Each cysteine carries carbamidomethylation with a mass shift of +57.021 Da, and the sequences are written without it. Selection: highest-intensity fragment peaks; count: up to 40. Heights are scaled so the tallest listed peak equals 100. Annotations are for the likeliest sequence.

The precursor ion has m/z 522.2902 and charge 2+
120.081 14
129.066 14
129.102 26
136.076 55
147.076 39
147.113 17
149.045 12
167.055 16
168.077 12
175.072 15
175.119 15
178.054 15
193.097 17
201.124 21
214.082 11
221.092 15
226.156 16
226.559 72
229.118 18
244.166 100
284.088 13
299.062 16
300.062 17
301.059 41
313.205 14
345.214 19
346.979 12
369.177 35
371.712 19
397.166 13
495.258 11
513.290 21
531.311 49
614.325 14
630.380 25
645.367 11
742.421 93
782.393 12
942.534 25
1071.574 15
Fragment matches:
mz,ion
244.166,y2
531.311,y5
129.102,y1-H2O
630.380,y6
513.290,p-H2O^2+
345.214,y3
147.113,y1
226.156,y2-H2O
397.166,b4-NH3
284.088,b3-NH3
782.393,b8-H2O
168.077,b2-H2O
495.258,b5-H2O
First choice: QGDLVSVTPK, secure
Modifications: none; Error: -0.0 ppm; Explained intensity: 34%; Precursor neutral mass: 1042.566 Da; Stretches of unproven order: Q1-L4, S6-V7

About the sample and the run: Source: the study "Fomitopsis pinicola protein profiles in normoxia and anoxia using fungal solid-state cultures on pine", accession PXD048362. Taxonomy: Fomitopsis pinicola. For digestion, trypsin was used. Measured on Orbitrap Exploris 480.